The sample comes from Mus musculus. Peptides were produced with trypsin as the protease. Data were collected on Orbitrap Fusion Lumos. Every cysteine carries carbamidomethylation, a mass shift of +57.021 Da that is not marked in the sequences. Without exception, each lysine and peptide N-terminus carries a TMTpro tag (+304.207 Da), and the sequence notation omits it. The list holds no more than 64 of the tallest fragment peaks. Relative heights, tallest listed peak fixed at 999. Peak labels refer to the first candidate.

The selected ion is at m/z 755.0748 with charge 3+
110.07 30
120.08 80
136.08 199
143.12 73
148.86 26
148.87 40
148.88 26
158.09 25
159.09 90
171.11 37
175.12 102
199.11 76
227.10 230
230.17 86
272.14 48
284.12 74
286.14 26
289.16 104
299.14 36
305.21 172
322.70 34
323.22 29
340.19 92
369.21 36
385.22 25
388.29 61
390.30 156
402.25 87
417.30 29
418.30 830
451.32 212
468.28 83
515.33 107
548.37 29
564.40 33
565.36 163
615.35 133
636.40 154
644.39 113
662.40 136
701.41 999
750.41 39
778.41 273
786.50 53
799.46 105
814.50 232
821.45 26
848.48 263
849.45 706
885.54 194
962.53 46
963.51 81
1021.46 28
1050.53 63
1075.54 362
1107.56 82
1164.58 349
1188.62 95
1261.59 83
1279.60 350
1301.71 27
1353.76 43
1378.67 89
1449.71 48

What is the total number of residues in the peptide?
Residue count: 18.

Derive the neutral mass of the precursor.
Taking the proton mass 1.00728 off the m/z and then multiplying by 3 gives 2262.203 Da.

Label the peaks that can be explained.
175.12: y(1), 289.16: y(2), 402.25: y(3), 515.33: y(4), 662.40: y(5), 848.48: y(6), 963.51: y(7), 1050.53: y(8), 1107.56: y(9), 1164.58: y(10), 1279.60: y(11), 1378.67: y(12), 1449.71: y(13), 418.30: b(1), 644.39: b(3), 701.41: b(4), 814.50: b(5), 885.54: b(6), 158.09: y(1)-NH3, 272.14: y(2)-NH3, 385.22: y(3)-NH3, 1261.59: y(11)-H2O, 390.30: a(1), 786.50: a(5), 143.12: int. GI-CO, 171.11: int. GI, 199.11: int. PE-CO, 227.10: int. PE, 284.12: int. PEG, 286.14: int. AVD, 120.08: Imm-F, 159.09: Imm-W, 305.21: tag ion

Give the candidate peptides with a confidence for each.
IPEGIAVDGGSDWFLLNR (prob. 99%)

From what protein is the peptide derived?
Xylosyltransferase 1 (Xylt1, Q811B1), residues 477 to 494.

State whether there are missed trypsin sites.
No site was missed.